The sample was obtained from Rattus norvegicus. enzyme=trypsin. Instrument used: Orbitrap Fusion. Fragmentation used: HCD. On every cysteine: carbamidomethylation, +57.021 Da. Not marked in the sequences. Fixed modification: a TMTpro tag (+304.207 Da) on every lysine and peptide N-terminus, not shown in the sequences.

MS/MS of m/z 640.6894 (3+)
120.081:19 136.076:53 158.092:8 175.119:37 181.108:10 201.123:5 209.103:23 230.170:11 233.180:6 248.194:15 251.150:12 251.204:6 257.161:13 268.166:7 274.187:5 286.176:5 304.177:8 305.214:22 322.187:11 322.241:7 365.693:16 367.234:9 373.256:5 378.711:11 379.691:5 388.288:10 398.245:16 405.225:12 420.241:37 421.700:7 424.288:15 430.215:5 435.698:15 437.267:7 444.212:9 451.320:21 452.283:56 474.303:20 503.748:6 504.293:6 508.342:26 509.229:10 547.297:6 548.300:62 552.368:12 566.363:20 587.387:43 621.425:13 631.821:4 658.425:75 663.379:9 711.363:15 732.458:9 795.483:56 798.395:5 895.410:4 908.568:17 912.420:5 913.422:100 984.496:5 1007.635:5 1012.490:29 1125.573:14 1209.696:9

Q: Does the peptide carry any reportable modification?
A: No reportable modification.

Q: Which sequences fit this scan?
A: DQYSDVLHALTVVR [firm, 99%]

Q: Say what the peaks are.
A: Y immonium 136.08 | y1-NH3+ 158.09 | y1+ 175.12 | int(HA-CO) 181.11 | int(TV) 201.12 | int(HA) 209.10 | int(LH) 251.15 | y2-NH3+ 257.16 | int(ALT-H2O) 268.17 | y2+ 274.19 | int(ALT) 286.18 | cleaved tag 305.21 | int(LHA) 322.19 | y3+ 373.26 | y7++ 398.25 | b1+ 420.24 | y4+ 474.30 | b2+ 548.30 | y5+ 587.39 | b8++ 631.82 | y6+ 658.43 | b3+ 711.36 | y7+ 795.48 | b4+ 798.40 | b5-H2O+ 895.41 | y8+ 908.57 | b5+ 913.42 | a6+ 984.50 | y9+ 1007.64 | b6+ 1012.49 | b7+ 1125.57 | y11+ 1209.70